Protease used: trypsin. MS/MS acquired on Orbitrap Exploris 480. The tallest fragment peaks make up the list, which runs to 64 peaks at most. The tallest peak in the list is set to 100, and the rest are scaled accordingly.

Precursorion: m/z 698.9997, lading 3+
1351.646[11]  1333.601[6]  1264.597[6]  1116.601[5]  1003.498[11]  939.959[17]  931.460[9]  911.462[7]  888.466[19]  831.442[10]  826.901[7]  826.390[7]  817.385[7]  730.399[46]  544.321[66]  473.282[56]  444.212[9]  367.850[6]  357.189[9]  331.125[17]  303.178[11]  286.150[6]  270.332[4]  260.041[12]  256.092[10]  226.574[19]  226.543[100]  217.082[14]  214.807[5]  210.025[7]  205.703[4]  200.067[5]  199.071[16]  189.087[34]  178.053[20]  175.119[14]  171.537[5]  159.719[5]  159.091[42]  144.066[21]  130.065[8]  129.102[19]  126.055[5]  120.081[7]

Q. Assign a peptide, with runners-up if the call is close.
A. {"DTGGLGDKSFNDGTWAGIQR": 0.99}

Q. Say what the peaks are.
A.
120.081  immonium F
159.091  immonium W
175.119  y1
189.087  a2
199.071  b2-H2O
217.082  b2
256.092  b3-H2O
286.150  y2-NH3
303.178  y2
331.125  b4
357.189  y6-NH3++
444.212  b5
473.282  y4
544.321  y5
730.399  y6
817.385  y15-H2O++
826.390  y15++
831.442  y7
888.466  y8
939.959  y18++
1003.498  y9
1264.597  y11
1351.646  y12

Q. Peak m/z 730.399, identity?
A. You are looking at y6 at m/z 730.399, which corresponds to the last 6 residues (WAGIQR), charge 1+.

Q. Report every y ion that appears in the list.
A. y1, y2, y4, y5, y6, y7, y8, y9, y11, y12, y15 and y18.